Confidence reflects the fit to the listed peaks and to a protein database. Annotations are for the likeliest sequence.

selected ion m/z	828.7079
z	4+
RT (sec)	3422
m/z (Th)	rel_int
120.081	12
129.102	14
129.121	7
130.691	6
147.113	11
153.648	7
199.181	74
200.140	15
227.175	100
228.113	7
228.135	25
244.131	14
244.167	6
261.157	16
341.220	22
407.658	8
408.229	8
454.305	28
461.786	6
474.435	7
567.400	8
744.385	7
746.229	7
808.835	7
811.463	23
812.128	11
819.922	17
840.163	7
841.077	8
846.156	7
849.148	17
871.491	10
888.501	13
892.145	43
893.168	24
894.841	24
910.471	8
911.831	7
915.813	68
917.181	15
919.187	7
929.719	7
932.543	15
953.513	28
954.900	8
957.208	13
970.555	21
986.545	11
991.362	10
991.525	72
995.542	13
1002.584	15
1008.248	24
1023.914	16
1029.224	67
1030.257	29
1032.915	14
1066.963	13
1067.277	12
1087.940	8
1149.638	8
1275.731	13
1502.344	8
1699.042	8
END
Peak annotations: 147.113 y1 | 261.157 y2 | 408.229 y3 | 892.145 y24+++ | 915.813 y25+++ | 953.513 y26+++ | 991.525 y27+++ | 1029.224 y28+++ | 227.175 b2 | 454.305 b4 | 129.102 y1-H2O | 244.131 y2-NH3 | 199.181 a2 | 200.140 LN-CO internal | 228.135 LN internal | 341.220 LLN internal | 120.081 F immonium
Candidate peptides:
1. LLLNLAENPAM[Oxidation]TRELLRAQVPSSLGSLFNK | probable, 90%
Modifications: oxidation on M11 | Formula: C146H247N41O44S | Calculated monoisotopic mass: 3310.8071 Da | Backbone bonds with an ion: 8 of 29 | From protein: Armadillo repeat-containing X-linked protein 3 (ARMCX3, Q9UH62) | Neutral mass: 3310.802 Da

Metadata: This one is from Homo sapiens. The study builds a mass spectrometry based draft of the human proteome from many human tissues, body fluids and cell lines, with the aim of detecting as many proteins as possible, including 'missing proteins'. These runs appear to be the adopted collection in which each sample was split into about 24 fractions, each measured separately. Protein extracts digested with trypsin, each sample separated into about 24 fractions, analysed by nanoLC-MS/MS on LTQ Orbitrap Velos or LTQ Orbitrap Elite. Digested with trypsin. The spectra were recorded with HCD fragmentation.